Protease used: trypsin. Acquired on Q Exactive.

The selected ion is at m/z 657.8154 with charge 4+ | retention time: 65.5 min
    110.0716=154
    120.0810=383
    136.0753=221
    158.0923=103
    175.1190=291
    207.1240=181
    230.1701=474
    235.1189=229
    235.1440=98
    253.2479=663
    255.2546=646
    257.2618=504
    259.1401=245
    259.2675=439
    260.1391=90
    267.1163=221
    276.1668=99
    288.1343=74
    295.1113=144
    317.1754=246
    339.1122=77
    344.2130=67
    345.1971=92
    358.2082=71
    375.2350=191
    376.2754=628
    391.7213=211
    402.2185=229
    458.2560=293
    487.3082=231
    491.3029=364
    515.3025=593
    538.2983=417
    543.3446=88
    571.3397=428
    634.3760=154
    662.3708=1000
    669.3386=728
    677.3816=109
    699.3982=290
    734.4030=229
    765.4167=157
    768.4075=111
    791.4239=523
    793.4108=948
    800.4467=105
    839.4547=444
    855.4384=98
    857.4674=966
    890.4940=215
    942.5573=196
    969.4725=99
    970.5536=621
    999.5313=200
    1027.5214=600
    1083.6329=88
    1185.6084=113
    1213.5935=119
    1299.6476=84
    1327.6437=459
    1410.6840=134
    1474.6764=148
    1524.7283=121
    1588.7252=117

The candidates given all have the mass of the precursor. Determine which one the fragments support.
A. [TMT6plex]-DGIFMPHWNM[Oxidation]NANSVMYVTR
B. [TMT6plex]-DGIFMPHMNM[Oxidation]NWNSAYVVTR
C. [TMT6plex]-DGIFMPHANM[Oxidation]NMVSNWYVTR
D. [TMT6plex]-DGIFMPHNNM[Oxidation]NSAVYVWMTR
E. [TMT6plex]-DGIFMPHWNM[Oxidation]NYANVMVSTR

A fits best.

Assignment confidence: 99%
Labelled peaks:
b4: 662.3708
b5: 793.4108
y5: 669.3386
b7: 1027.5214
b3: 515.3025
tag ion: 230.1701
b9: 1327.6437
y4: 538.2983
F immonium: 120.0810
y1: 175.1190
y2-NH3: 259.1401
a3: 487.3082
PH internal: 235.1189
b2: 402.2185
MY-CO internal: 267.1163
Y immonium: 136.0753
a7: 999.5313
y3: 375.2350
PH-CO internal: 207.1240
a5: 765.4167
H immonium: 110.0716
a4: 634.3760
b10: 1474.6764
MY internal: 295.1113
b10-CH4SO: 1410.6840
b11-CH4SO: 1524.7283
b8: 1213.5935
b11: 1588.7252
a8: 1185.6084
y6: 768.4075
y1-NH3: 158.0923
y2: 276.1668
y7: 855.4384
b1: 345.1971
a9: 1299.6476
y3-NH3: 358.2082
Probable second peptide in the scan: [TMT6plex]-NNLQTGLIVGGWDK[TMT6plex] (3+), giving y1 376.2754, b2 458.2560, y2 491.3029, b3 571.3397, y3 677.3816, b4 699.3982, y4 734.4030, y5 791.4239, b5 800.4467, b6 857.4674, y6 890.4940, b7 970.5536, b8 1083.6329